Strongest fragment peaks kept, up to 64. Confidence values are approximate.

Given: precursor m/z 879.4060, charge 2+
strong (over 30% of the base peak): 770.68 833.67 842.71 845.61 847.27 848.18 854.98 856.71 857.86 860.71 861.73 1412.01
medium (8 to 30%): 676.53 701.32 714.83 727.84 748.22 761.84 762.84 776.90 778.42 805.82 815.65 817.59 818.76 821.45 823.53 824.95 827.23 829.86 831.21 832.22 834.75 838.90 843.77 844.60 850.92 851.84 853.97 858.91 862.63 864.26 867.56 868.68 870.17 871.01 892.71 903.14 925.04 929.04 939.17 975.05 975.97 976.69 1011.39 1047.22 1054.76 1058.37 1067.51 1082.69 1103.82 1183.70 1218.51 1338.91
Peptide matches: no peptide assigned
Measured neutral mass: 1756.797 Da

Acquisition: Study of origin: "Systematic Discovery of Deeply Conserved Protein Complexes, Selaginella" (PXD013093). The material is from Selaginella moellendorffii. The sample: run type: fraction series; material: green tissue; extract: native protein extract, size exclusion chromatography; fraction: SEC fraction 06. Enzyme used for proteolysis: trypsin. Note that the instrument was Orbitrap Fusion Lumos. Fragment tolerance: 0.5 m/z.